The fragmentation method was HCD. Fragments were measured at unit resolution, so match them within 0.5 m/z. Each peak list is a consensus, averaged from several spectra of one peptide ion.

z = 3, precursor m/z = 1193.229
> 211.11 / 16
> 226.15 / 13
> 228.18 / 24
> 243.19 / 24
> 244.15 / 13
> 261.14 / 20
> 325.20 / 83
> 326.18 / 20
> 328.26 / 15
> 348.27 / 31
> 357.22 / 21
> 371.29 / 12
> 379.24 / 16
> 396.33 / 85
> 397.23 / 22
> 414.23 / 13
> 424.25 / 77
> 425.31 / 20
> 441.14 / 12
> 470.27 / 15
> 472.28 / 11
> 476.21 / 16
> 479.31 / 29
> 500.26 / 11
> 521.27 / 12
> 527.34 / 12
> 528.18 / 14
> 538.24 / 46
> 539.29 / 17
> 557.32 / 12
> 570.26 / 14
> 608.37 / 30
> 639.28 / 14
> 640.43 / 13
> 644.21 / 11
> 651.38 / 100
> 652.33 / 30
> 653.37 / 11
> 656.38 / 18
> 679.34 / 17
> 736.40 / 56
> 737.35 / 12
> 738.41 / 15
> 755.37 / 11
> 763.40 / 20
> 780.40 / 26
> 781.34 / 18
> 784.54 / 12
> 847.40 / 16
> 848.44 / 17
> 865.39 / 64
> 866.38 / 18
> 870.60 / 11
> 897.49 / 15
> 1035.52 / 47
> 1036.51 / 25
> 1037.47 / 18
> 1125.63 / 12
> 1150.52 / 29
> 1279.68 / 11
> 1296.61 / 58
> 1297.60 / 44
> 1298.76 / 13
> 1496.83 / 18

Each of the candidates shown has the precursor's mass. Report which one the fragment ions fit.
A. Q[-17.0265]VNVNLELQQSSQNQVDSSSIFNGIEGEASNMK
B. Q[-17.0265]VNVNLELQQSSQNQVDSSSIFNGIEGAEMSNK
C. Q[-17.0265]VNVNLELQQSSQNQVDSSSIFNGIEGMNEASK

(B)
Matching b and y ions: 13 for A, 16 for B and 12 for C.

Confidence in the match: 99%
Peak annotations:
b2+: 211.11
y2-H2O+: 243.19
y2+: 261.14
b3+: 325.20
y3+: 348.27
b4+: 424.25
b4+ M+1: 425.31
y4+: 479.31
b5-NH3+: 521.27
b5+: 538.24
b5+ M+1: 539.29
y5+: 608.37
b6+: 651.38
b6+ M+1: 652.33
y6+: 679.34
y7+: 736.40
y7+ M+1: 737.35
b7-NH3+: 763.40
b7+: 780.40
y8-H2O+ or b15++: 847.40
y8+: 865.39
y8+ M+1: 866.38
y10+: 1035.52
y10+ M+1: 1036.51
y12+: 1296.61
y12+ M+1: 1297.60
y14+: 1496.83